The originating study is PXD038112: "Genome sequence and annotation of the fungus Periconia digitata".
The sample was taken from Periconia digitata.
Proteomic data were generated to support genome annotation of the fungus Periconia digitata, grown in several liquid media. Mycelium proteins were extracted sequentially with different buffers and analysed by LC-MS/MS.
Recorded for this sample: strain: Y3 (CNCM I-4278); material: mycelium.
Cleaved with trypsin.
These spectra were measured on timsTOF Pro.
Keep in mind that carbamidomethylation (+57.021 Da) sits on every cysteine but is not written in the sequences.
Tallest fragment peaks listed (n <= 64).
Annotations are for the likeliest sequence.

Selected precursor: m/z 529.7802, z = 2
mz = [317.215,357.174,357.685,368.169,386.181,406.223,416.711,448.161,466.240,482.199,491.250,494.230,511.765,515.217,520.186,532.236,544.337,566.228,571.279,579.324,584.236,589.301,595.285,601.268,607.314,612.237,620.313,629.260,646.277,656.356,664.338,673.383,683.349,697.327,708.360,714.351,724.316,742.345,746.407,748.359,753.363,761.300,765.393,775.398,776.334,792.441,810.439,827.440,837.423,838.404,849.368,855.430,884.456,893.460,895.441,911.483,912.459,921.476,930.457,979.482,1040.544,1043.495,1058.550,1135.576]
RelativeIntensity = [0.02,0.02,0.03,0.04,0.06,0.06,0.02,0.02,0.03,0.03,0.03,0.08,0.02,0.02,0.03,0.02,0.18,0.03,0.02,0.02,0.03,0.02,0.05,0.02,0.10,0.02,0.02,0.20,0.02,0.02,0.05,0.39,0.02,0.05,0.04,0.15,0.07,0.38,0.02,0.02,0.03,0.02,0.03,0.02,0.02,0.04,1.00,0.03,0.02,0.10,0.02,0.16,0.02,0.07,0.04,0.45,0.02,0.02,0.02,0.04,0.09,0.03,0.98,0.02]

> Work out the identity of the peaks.
317.215 -> y(3), 544.337 -> y(5), 673.383 -> y(6), 810.439 -> y(7), 911.483 -> y(8), 386.181 -> b(3), 515.217 -> b(4), 629.260 -> b(5), 742.345 -> b(6), 855.430 -> b(7), 912.459 -> b(8), 656.356 -> y(6)-NH3, 792.441 -> y(7)-H2O, 893.460 -> y(8)-H2O, 368.169 -> b(3)-H2O, 612.237 -> b(5)-NH3, 837.423 -> b(7)-H2O, 838.404 -> b(7)-NH3, 601.268 -> a(5), 714.351 -> a(6), 884.456 -> a(8), 1058.550 -> parent, 357.174 -> internal-ENL, 494.230 -> internal-HENL

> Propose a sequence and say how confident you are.
FTHENLLGK (prob. 0.99)

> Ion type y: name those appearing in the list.
y3, y5, y6, y7 and y8.